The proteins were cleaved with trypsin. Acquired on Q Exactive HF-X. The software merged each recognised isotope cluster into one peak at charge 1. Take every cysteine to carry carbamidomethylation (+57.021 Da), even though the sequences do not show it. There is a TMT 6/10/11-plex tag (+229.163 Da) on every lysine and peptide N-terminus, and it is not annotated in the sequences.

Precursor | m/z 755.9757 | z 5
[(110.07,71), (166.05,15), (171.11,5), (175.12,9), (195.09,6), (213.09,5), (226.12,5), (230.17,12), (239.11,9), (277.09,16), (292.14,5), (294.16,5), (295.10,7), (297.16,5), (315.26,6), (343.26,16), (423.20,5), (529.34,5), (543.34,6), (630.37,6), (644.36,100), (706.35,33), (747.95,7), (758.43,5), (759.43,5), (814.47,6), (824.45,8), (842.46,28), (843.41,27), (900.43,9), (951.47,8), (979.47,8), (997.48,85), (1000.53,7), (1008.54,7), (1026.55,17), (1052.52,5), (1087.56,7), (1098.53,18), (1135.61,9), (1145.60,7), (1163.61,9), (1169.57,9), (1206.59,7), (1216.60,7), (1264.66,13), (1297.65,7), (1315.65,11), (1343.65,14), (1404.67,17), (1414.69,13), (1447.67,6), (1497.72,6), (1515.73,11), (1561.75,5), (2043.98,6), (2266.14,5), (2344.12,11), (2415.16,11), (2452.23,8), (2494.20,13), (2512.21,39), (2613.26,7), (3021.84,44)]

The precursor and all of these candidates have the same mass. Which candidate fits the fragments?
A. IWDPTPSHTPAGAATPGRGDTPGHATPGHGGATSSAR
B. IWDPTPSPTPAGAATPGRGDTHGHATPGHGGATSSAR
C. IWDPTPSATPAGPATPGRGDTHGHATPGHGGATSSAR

A, peptide IWDPTPSHTPAGAATPGRGDTPGHATPGHGGATSSAR.

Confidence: 99%
Matched peaks:
175.12,y1
706.35,y8
843.41,y9
900.43,y10
997.48,y11
1098.53,y12
1169.57,y13
1561.75,y17
2043.98,y22
2344.12,y26
2415.16,y27
2512.21,y28
2613.26,y29
343.26,b1
529.34,b2
644.36,b3
842.46,b5
1026.55,b7
1163.61,b8
1264.66,b9
979.47,y11-18
2494.20,y28-18
824.45,b5-18
1008.54,b7-18
1145.60,b8-18
2452.23,b23-18
315.26,a1
814.47,a5
1135.61,a8
195.09,internal-GH
213.09,internal-DP
226.12,internal-PAG
239.11,internal-HT
292.14,internal-PGH
297.16,internal-PAGA
423.20,internal-TPSH
110.07,imm(H)
230.17,whole tag